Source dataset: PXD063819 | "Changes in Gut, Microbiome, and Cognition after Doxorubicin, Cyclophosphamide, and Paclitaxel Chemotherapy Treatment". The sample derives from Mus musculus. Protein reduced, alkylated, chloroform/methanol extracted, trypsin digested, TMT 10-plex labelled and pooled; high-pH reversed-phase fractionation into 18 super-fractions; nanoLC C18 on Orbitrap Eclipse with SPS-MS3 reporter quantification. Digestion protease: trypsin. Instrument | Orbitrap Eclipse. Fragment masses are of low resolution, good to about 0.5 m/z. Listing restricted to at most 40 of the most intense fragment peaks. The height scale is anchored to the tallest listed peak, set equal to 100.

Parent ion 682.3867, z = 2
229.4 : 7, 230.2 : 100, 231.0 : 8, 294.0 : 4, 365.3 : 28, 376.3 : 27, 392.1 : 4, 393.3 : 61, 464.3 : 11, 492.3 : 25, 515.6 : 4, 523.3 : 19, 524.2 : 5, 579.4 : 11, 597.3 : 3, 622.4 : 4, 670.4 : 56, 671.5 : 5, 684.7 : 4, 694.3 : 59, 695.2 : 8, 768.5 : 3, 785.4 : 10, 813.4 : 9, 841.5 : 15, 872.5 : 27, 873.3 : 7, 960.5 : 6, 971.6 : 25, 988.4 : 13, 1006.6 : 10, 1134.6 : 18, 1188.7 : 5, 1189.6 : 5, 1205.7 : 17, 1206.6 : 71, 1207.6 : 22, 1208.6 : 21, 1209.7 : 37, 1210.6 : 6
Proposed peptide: [TMT6plex]-YVSDFFK[TMT6plex]
Estimated confidence: 99%
Elemental formula: C61[13C]8H100N10[15N]2O16
Share of listed intensity explained: 55%
Bond coverage: 6 of 6
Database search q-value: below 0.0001
Fragment assignments: 365.3 [a1]; 376.3 [y1]; 393.3 [b1]; 464.3 [a2]; 492.3 [b2]; 523.3 [y2]; 524.2 [y2 13C]; 579.4 [b3]; 670.4 [y3]; 671.5 [y3 13C]; 694.3 [b4]; 695.2 [b4 13C]; 768.5 [y4-NH3]; 785.4 [y4]; 813.4 [a5]; 841.5 [b5]; 872.5 [y5]; 873.3 [y5 13C]; 960.5 [a6]; 971.6 [y6]; 988.4 [b6]